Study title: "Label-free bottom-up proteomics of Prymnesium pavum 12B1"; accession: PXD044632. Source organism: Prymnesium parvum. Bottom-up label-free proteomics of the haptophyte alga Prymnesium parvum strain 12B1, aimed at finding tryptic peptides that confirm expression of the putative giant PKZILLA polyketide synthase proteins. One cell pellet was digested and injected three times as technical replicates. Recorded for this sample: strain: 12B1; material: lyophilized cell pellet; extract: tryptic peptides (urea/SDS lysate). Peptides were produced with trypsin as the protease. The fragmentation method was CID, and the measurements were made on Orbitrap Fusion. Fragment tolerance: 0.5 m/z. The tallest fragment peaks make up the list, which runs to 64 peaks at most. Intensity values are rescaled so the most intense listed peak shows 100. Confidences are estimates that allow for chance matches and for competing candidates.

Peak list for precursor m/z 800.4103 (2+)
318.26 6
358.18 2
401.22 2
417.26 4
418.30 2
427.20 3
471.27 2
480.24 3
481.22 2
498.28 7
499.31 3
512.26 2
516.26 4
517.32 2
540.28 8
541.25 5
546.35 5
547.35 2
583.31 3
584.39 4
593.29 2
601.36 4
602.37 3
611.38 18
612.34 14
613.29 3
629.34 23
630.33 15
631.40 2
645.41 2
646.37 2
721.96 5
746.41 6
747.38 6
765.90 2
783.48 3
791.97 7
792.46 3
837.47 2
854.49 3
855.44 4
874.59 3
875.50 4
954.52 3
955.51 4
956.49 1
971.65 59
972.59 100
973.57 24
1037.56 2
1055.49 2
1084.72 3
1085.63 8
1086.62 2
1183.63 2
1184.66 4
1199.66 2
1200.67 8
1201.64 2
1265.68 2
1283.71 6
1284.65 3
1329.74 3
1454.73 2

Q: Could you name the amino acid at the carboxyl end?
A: The residue is lysine (K).

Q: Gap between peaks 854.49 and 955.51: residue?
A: The two peaks differ by 101.02; this matches threonine (T), residue mass 101.05.

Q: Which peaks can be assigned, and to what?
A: 318.26 -> y3, 417.26 -> y4, 546.35 -> y5, 645.41 -> y6, 746.41 -> y7, 874.59 -> y9, 971.65 -> y10, 1084.72 -> y11, 1199.66 -> y12, 401.22 -> b4, 516.26 -> b5, 629.34 -> b6, 783.48 -> b8, 854.49 -> b9, 955.51 -> b10, 1183.63 -> b12, 954.52 -> y10-NH3, 498.28 -> b5-H2O, 611.38 -> b6-H2O, 601.36 -> a6, 418.30 -> y4 M+1, 499.31 -> b5-H2O M+1, 547.35 -> y5 M+1, 956.49 -> b10 M+1

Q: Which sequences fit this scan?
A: {"ASIEDLPGATVEVGNK": 0.99}

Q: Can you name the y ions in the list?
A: y3, y4, y5, y6, y7, y9, y10, y11 and y12.

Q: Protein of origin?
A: Uncharacterized protein (AB1Y20_018575, A0AB34JQB4), residues 32 to 47.